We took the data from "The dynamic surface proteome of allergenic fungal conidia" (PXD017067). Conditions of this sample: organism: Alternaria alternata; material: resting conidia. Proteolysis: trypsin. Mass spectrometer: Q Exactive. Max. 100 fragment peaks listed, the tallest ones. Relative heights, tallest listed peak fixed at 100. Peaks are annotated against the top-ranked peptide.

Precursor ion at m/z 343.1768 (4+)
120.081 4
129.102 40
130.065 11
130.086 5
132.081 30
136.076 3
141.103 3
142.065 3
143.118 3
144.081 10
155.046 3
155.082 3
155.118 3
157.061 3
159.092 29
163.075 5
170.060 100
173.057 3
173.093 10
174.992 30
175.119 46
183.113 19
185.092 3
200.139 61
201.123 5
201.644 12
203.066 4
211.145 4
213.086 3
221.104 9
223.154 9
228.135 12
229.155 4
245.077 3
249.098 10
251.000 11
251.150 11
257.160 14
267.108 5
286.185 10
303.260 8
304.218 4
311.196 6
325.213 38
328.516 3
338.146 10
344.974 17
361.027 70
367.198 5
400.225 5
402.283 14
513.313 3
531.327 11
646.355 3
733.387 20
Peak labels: 175.12 (y1), 159.09 (Imm-W), 733.39 (y6), 402.28 (y3), 257.16 (y4-H2O++), 201.64 (y3++), 531.33 (y4), 338.15 (internal-AEH), 286.19 (y2-NH3), 367.20 (y6++), 646.36 (y5), 513.31 (y4-H2O), 328.52 (y8+++)
Match: WAEHLSDEVKR
Certainty: confident, 99%
Mods: none
Calculated monoisotopic mass: 1368.6786 Da
Explained intensity: 24%
Backbone bonds with an ion: 6 of 10
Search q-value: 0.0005
Precursor neutral mass: 1368.678 Da
Order taken from the database: W1-E3, H4-L5, V9-K10